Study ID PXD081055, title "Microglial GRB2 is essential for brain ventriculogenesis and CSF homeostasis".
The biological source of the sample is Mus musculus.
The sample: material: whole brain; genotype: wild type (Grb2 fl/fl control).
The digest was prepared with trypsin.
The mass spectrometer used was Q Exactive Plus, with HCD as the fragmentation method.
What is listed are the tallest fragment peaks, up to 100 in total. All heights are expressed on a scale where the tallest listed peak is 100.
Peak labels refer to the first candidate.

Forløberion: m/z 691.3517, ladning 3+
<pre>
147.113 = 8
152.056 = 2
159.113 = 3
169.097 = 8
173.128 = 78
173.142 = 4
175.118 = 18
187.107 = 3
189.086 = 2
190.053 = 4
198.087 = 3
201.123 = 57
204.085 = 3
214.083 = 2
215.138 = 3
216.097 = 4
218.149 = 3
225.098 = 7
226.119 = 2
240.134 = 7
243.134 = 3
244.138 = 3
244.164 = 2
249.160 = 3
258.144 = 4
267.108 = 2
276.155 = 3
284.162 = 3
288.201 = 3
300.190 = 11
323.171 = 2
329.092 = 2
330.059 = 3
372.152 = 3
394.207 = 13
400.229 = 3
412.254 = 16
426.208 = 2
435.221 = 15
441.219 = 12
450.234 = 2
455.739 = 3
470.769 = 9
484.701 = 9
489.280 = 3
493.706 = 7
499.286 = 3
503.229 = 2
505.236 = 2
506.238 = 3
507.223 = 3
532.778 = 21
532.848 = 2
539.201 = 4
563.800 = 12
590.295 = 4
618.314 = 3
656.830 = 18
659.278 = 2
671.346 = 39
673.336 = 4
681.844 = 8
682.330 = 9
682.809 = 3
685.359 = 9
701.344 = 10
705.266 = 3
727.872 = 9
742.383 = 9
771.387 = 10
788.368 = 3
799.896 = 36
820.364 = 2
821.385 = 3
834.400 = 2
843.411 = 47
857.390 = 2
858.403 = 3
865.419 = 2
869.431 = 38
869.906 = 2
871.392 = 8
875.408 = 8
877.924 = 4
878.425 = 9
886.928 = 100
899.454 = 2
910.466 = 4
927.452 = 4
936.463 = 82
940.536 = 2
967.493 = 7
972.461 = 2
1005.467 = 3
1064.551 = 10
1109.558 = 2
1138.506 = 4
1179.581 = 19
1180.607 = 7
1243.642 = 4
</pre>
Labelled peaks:
- 159.113: int(VS-CO)
- 169.097: int(VS-H2O)
- 173.128: a2
- 175.118: y1
- 187.107: int(VS)
- 189.086: int(ST)
- 198.087: int(GSA-H2O)
- 201.123: b2
- 216.097: int(GSA)
- 226.119: int(PQ)
- 300.190: b3
- 400.229: y3
- 470.769: y8++
- 563.800: y10++
- 618.314: b7
- 656.830: y12++
- 685.359: y6
- 727.872: y14++
- 771.387: y15++
- 799.896: y16++
- 834.400: y17-H2O++
- 843.411: y17++
- 877.924: y18-H2O++
- 886.928: y18++
- 927.452: y19-H2O++
- 936.463: y19++
- 940.536: y8
- 1109.558: y10-NH3
Putative peptide: TVVSSGSAAGEGEVRPSTPQR (0.99)
Mods: none; Elemental formula: C84H142N28O33; Calculated mass: 2071.0294 Da; Bonds covered: 12 of 20; Protein: XK-related protein 4 (Xkr4, Q5GH67); Position in protein: 191-211